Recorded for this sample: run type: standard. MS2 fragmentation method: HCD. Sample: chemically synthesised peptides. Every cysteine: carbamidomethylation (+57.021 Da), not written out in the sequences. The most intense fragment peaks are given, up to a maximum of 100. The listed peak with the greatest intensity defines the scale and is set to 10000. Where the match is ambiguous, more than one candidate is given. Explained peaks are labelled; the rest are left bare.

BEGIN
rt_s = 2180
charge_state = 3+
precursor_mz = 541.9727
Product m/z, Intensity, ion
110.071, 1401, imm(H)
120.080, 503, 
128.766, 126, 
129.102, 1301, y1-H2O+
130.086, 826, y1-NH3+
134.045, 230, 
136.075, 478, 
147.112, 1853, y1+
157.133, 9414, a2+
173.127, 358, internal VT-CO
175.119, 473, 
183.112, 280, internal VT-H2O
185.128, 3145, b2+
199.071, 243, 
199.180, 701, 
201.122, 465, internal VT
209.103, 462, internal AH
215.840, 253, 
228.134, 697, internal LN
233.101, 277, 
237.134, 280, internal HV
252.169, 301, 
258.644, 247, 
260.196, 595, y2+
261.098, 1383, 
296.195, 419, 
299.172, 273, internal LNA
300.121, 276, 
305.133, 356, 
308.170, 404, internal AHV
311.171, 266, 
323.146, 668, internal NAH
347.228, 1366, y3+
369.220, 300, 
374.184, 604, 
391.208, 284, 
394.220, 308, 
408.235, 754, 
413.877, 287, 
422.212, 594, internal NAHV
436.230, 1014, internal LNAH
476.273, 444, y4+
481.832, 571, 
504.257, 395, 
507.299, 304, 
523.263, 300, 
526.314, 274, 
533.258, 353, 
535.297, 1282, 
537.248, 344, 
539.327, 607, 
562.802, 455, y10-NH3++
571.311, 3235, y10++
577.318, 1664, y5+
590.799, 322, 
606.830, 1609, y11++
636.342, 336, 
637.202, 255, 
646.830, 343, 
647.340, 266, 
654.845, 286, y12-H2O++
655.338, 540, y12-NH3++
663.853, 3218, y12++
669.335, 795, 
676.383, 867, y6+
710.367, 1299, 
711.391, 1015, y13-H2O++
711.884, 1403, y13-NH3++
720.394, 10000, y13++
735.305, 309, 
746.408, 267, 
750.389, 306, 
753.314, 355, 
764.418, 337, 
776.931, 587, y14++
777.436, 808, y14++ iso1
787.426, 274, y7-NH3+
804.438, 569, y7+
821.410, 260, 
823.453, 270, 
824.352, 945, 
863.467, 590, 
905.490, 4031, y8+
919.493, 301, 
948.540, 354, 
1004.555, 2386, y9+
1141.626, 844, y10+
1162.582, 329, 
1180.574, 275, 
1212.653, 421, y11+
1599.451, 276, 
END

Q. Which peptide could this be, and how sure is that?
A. ALLNAHVTQVTESLK
Confidence: very high, 99%

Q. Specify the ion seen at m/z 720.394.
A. m/z 720.394 is identified as y13++, representing the last 13 residues (LNAHVTQVTESLK), charge 2+.

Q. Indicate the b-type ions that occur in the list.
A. b2.

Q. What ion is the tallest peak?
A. The signal at m/z 720.394 corresponds to y13++, namely the last 13 residues (LNAHVTQVTESLK), charge 2+.